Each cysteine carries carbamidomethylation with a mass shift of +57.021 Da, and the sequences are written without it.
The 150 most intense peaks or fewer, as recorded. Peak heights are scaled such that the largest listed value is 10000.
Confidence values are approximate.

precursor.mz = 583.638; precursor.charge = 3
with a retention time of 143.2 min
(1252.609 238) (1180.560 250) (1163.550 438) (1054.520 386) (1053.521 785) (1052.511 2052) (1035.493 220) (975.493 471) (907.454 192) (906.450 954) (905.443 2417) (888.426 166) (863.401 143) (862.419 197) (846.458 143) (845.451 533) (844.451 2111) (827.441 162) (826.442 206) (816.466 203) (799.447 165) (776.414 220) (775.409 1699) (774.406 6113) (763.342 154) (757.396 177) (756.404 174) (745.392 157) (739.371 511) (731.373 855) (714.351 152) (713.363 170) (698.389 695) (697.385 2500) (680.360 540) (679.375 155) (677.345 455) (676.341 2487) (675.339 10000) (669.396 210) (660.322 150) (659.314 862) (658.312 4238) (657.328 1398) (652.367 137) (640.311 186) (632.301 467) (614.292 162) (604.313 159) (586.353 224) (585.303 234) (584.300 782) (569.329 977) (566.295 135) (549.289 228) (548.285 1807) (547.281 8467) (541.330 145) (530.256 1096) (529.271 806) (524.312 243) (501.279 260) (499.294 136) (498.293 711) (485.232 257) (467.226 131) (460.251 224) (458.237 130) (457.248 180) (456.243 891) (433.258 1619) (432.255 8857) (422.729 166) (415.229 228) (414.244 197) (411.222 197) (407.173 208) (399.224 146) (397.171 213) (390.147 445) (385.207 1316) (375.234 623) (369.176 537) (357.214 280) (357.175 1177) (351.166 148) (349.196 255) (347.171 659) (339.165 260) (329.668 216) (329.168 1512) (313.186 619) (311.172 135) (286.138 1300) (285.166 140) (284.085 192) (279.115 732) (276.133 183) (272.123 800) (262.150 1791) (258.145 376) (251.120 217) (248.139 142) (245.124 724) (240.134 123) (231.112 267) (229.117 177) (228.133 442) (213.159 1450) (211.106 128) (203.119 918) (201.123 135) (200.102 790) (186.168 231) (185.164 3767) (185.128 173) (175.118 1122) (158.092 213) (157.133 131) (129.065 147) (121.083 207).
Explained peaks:
175.12  y(1) +R
262.15  y(2) +S
375.23  y(3) +L
432.26  y(4) +G
547.28  y(5) +N(+0.98)
675.34  y(6) +Q
774.41  y(7) +V
905.44  y(8) +M
1052.51  y(9) +F
213.16  b(2) +IV
385.21  b(4) +GD
498.29  b(5) +L
569.33  b(6) +A
697.39  b(7) +Q
844.45  b(8) +F
975.49  b(9) +M
158.09  y(1)-NH3
245.12  y(2)-NH3
414.24  y(4)-H2O
415.23  y(4)-NH3
529.27  y(5)-H2O
530.26  y(5)-NH3
657.33  y(6)-H2O
658.31  y(6)-NH3
329.17  y(6)-H2O++
888.43  y(8)-NH3
1035.49  y(9)-NH3
1163.55  y(10)-NH3
679.38  b(7)-H2O
680.36  b(7)-NH3
826.44  b(8)-H2O
185.16  a(2)
357.21  a(4)
541.33  a(6)
157.13  int. LA-CO
185.13  int. LA
200.10  int. AQ
201.12  int. LS
228.13  int. VQ
229.12  int. DL
240.13  int. GLS-H2O
248.14  int. QF-CO
251.12  int. FM-CO
258.15  int. GLS
272.12  int. VGD
276.13  int. QF
279.12  int. FM
286.14  int. GDL
313.19  int. LAQ
347.17  int. AQF
357.18  int. GDLA
407.17  int. QFM
460.25  int. LAQF
186.17  a(2) M+1
329.67  y(6)-H2O++ M+1
433.26  y(4) M+1
499.29  b(5) M+1
548.29  y(5) M+1
549.29  y(5) M+2
659.31  y(6)-NH3 M+1
660.32  y(6)-NH3 M+2
676.34  y(6) M+1
677.35  y(6) M+2
698.39  b(7) M+1
775.41  y(7) M+1
776.41  y(7) M+2
827.44  b(8)-H2O M+1
845.45  b(8) M+1
846.46  b(8) M+2
906.45  y(8) M+1
907.45  y(8) M+2
1053.52  y(9) M+1
1054.52  y(9) M+2
First choice: IVGDLAQFMVQN(+0.98)GLSR (prob. 0.99)
Elemental formula: C76H125N21O24S
Monoisotopic mass: 1747.8927 Da
Backbone bonds with an ion: 13 of 15
Precursor neutral mass: 1747.892 Da

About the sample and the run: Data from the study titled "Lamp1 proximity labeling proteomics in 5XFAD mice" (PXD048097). Taxon: Mus musculus. Proteins were subjected to digestion with trypsin. Which instrument and fragmentation? Q Exactive and HCD.